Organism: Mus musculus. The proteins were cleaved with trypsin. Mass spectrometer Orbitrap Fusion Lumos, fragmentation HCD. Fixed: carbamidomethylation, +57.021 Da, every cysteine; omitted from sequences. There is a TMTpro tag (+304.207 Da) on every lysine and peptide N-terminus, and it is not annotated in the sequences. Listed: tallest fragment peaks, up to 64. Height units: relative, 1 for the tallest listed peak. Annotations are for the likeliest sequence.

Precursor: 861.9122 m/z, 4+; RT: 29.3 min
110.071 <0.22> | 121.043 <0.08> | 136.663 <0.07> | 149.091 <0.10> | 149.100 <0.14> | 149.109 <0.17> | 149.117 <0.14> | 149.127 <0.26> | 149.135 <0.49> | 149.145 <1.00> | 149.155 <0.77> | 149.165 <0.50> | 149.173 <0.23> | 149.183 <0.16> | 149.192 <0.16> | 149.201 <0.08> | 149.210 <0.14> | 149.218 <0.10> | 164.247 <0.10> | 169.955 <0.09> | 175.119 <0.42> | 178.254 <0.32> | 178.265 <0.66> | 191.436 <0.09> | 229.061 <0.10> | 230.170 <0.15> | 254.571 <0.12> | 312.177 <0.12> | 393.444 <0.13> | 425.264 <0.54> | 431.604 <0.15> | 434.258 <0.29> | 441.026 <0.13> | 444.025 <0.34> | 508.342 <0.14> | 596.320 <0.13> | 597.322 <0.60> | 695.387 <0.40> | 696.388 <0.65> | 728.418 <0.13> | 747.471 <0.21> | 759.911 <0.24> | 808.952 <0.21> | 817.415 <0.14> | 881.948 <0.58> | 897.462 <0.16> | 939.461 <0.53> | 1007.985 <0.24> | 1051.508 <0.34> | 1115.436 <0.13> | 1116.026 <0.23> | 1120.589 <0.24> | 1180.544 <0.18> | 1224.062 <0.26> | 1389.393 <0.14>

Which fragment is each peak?
110.07 Imm-H, 175.12 y1, 312.18 y2, 425.26 y3, 434.26 b1, 597.32 b2, 695.39 y11 2+, 696.39 b3, 759.91 y12 2+, 817.42 y13 2+, 881.95 y14 2+, 897.46 b5, 939.46 y15 2+, 1007.99 y16 2+, 1051.51 y17 2+, 1116.03 y18 2+, 1120.59 y9, 1180.54 y19 2+, 1224.06 y20 2+

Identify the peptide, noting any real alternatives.
EYVNSTSEESHDEDEIRPVQQQDLHR
Confidence in the match: 99%

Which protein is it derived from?
Outer mitochondrial transmembrane helix translocase (Atad1, Q9D5T0), residues 313 to 338.

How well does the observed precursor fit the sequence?
Expected m/z 861.9110; deviation +1.4 ppm.

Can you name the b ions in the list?
b1, b2, b3 and b5.

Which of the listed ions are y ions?
y1, y2, y3, y9, y11, y12, y13, y14, y15, y16, y17, y18, y19 and y20.